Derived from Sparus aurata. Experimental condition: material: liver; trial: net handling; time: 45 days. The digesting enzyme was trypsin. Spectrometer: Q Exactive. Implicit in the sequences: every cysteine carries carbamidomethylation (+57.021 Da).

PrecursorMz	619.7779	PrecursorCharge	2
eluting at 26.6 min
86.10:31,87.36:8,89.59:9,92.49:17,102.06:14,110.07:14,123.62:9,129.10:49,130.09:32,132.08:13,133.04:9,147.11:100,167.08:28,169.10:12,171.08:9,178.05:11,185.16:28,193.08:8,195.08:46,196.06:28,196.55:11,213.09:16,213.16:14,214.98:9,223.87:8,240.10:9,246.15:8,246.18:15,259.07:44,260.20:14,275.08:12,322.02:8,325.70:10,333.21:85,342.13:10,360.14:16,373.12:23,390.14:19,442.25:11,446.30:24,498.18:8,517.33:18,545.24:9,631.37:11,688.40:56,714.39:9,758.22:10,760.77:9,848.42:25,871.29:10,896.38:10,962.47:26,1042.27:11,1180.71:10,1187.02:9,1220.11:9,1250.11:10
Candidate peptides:
* EM[+15.9949]NCGNALSVK | very strong, 99%
PTMs: oxidation on M2 | Calculated monoisotopic mass: 1237.5431 Da | Intensity explained: 54% | Neutral mass: 1237.541 Da | Residues the ladder does not order: E1-M2
Matched peaks: Imm-L/I at 86.10 | a1 at 102.06 | y1-18 at 129.10 | y1-17 at 130.09 | Imm-C(cam) at 133.04 | y1 at 147.11 | b2-64 at 213.09 | y2 at 246.18 | b2-18 at 259.07 | internal-NC at 275.08 | y3 at 333.21 | b3-18 at 373.12 | y4 at 446.30 | y5 at 517.33 | y6 at 631.37 | y7 at 688.40 | y8 at 848.42 | y9 at 962.47